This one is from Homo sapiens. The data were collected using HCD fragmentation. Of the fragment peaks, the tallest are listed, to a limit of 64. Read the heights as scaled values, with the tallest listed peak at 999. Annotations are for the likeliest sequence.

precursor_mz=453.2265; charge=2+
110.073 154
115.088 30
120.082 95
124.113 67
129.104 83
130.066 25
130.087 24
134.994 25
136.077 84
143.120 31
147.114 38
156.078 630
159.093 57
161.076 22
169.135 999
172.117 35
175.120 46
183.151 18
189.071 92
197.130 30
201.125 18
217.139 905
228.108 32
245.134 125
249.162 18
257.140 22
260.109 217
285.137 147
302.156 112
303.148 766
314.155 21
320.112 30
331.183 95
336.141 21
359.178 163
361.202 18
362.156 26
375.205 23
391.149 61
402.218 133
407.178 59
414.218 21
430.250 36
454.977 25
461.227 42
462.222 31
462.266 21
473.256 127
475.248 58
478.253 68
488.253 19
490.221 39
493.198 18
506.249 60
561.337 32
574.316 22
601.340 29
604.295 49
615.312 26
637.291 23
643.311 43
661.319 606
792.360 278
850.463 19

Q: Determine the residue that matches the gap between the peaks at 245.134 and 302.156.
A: Measured gap 57.022 versus residue mass 57.021: a match to glycine (G).

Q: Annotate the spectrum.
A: [(110.073, "immonium H"), (120.082, "immonium F"), (156.078, "y(1)"), (161.076, "MG-CO internal"), (189.071, "MG internal"), (217.139, "a(2)"), (245.134, "b(2)"), (260.109, "GMA internal"), (285.137, "y(2)-H2O"), (302.156, "b(3)"), (303.148, "y(2)"), (320.112, "MGM internal"), (359.178, "GMAV internal"), (391.149, "MGMA internal"), (402.218, "y(3)"), (473.256, "y(4)"), (604.295, "y(5)"), (661.319, "y(6)"), (792.360, "y(7)")]

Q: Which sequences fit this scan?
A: IMGMAVFH (0.99)

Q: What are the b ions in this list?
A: b2 and b3.